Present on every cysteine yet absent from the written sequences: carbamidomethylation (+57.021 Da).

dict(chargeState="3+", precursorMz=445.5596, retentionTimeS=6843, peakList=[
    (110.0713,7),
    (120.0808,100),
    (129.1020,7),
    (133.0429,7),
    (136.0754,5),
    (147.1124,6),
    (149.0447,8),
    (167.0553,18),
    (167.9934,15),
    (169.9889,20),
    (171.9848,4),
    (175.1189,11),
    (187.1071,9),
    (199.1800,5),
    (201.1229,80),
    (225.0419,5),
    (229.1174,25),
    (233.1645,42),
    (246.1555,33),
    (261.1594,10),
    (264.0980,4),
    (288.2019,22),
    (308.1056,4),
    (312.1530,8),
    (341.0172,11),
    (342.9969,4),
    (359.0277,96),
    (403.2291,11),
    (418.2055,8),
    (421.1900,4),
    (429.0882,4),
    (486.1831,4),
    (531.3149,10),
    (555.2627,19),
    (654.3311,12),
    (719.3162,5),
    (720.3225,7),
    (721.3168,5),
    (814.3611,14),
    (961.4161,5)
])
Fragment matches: 110.0713 = H immonium | 120.0808 = F immonium | 133.0429 = C(cam) immonium | 175.1189 = y(1) | 233.1645 = a(2) | 246.1555 = y(2) | 261.1594 = b(2) | 418.2055 = y(4) | 421.1900 = int LFC | 555.2627 = y(5) | 654.3311 = y(6) | 814.3611 = y(7)
Match: FLLFCVHGDAR, probability 0.99
Mods: only the fixed ones
Chemical formula: C61H91N17O15S
Precursor mass error: -2.4 ppm
Explained intensity: 40%
Backbone bonds with an ion: 7 of 10
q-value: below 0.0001
Protein: Serine/threonine-protein kinase MARK1 (Mark1, Q8VHJ5)
Position in protein: 738-748
Taxon: Mus musculus
Residues the ladder does not order: F1-L2, L3-F4, G8-D9

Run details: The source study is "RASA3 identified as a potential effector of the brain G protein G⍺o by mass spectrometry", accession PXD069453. Sample species: Mus musculus. Sample details: material: whole brain lysate immunoprecipitate; treatment: anti-Gαo IP, GDP; dose: 100 µM nucleotide; extract: gel plug in-gel tryptic digest. Protease used: trypsin. The spectra were recorded on Q Exactive Plus.